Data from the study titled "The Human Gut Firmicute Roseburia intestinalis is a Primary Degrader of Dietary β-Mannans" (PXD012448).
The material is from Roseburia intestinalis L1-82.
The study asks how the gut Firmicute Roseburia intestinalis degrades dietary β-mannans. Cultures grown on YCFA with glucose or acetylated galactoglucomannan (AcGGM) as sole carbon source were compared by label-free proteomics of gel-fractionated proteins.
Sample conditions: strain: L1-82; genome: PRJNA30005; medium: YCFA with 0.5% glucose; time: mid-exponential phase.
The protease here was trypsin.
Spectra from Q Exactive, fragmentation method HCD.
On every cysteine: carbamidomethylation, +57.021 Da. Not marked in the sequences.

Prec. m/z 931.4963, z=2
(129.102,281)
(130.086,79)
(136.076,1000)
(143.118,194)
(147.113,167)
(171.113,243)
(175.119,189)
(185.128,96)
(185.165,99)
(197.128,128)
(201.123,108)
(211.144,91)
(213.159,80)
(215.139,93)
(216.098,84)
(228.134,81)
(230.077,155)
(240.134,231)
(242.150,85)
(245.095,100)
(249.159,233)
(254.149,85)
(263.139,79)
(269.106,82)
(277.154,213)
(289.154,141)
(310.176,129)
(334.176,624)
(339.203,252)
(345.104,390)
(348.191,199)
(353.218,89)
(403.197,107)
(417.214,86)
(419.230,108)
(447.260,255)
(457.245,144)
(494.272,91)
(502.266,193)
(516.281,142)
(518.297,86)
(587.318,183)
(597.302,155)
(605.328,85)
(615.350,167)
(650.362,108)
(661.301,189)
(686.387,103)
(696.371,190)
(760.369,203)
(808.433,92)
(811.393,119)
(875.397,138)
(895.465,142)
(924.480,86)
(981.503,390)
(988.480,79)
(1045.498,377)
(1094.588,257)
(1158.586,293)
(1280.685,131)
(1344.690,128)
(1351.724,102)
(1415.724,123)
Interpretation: AVYLASVLGLDVGM(ox)FYK
ID confidence: secure, 99%
Modified residues: oxidation on M14; Calculated mass: 1860.9696 Da; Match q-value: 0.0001; Measured neutral mass: 1860.978 Da; Order not fixed by the main ion series: A1-V2, G13-M14
Labelled peaks: y1 (147.113); y2 (310.176); y3 (457.245); y5 (661.301); y6 (760.369); y7 (875.397); y8 (988.480); y9 (1045.498); y10 (1158.586); y12 (1344.690); y13 (1415.724); b2 (171.113); b3 (334.176); b4 (447.260); b5 (518.297); b6 (605.328); y1-18 (129.102); y1-17 (130.086); y5-64 (597.302); y6-64 (696.371); y7-64 (811.393); y8-64 (924.480); y9-64 (981.503); y10-64 (1094.588); y12-64 (1280.685); y13-64 (1351.724); b6-18 (587.318); b7-18 (686.387); a2 (143.118); int(LA) (185.128); int(VL-28) (185.165); int(VL) (213.159); int(YL-28) (249.159); int(VY) (263.139); int(YL) (277.154); int(YLA) (348.191); immonium Y (136.076)